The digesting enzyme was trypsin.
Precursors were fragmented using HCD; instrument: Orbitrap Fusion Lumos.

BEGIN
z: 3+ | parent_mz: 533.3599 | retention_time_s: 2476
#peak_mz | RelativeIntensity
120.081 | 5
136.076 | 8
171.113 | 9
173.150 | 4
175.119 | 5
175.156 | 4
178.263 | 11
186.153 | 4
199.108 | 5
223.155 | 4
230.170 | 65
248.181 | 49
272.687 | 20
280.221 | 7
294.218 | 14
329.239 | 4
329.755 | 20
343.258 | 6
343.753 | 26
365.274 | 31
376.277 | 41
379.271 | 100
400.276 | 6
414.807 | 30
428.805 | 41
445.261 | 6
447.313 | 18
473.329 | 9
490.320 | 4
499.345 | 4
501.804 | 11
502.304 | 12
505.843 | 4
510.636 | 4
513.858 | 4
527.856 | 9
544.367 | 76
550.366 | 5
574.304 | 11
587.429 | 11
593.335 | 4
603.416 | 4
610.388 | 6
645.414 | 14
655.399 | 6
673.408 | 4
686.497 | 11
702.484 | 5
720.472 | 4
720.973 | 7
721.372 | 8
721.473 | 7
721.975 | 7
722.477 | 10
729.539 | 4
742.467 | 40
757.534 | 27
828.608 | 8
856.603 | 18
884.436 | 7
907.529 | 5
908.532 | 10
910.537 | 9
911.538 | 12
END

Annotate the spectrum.
m/z 376.277: y1 +K(tmt)
m/z 447.313: y2 +A
m/z 544.367: y3 +P
m/z 272.687: y3^2+
m/z 645.414: y4 +T
m/z 742.467: y5 +P
m/z 587.429: b1 +(tmt)-K(tmt)
m/z 294.218: b1^2+
m/z 686.497: b2 +V
m/z 343.753: b2^2+
m/z 757.534: b3 +A
m/z 379.271: b3^2+
m/z 856.603: b4 +V
m/z 428.805: b4^2+
m/z 527.856: b6^2+ +PT
m/z 729.539: a3
m/z 828.608: a4
m/z 171.113: internal VA
m/z 199.108: internal PT
m/z 230.170: cleaved tag

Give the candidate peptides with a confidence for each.
(tmt)-K(tmt)VAVPTPAK(tmt)
Conf.: 0.99

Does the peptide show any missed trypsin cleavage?
Yes: after K1 (1 in all).

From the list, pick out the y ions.
y1, y2, y3, y4 and y5.

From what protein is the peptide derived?
Nucleolin (Ncl, A0A8C2QPD9), residues 71 to 79; it is shared, with other genes numbering 4.